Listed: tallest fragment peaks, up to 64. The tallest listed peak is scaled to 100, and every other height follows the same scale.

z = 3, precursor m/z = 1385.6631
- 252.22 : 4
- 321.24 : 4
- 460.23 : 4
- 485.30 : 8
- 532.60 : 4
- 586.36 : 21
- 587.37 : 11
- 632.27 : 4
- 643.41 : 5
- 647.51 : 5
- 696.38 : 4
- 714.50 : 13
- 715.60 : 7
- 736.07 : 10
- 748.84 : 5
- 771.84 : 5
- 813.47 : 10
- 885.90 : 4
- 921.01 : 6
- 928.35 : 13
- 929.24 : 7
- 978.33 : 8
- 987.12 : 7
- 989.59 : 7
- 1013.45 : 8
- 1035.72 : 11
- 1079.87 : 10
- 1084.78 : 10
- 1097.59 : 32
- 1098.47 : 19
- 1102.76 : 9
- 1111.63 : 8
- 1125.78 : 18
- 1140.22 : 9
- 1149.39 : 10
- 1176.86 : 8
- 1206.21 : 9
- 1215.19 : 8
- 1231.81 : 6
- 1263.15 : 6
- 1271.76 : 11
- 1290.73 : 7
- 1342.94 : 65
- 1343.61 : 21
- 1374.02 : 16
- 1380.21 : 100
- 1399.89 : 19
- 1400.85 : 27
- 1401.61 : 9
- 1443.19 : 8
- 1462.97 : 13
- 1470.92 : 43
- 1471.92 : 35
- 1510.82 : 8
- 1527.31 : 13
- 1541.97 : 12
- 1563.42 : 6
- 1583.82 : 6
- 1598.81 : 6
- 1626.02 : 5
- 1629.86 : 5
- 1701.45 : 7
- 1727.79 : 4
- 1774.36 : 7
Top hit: NHEEEMKDLRNVSTGDVN(deam)VEMNAAPGVDLTQLLNNMR
Confidence in the match: 0.40
Other possibilities: NHEEEMKDLRNVSTGDVNVEMNAAPGVDLTQLLNNMR as its M+1 isotope, 0.20; NHEEEMKDLRN(deam)VSTGDVNVEMNAAPGVDLTQLLNNMR, 0.15; NHEEEMKDLRNVSTGDVNVEMN(deam)AAPGVDLTQLLNNMR, 0.05
Neutral mass: 4153.967 Da
Annotated peaks, assuming the first:
1342.94  b24++
1470.92  y13
1471.92  y13 iso1
1374.02  y12
1527.31  b28++
928.35  b25+++ or b16++
1541.97  y14
1035.72  b18++
1149.39  b20++
736.07  y13++
1206.21  b21-H2O++
1102.76  y9
1013.45  b8
978.33  b17++
1215.19  b21++
989.59  y8
1583.82  b29++
1263.15  b22-H2O++
647.51  y5
771.84  y14++
252.22  b2

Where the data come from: The sample was sourced from Homo sapiens. Interactome study of the invadopodia scaffold protein TKS5 (SH3PXD2A) in MDA-MB-231 breast cancer cells plated for 90 min on fibrillar type I collagen. Anti-GFP immunoprecipitates from cells stably expressing TKS5-GFP were compared with those from parental cells not expressing TKS5-GFP, in biological triplicate. Sample conditions: strain: MDA-MB-231; material: cell lysate; treatment: plated on fibrillar type I collagen; time: 90 min on collagen; extract: anti-GFP immunoprecipitation (GFP-Trap), on-bead digest. Protease for the digest: trypsin. Which instrument and fragmentation? Orbitrap Fusion and HCD. Fragment tolerance: 0.5 m/z.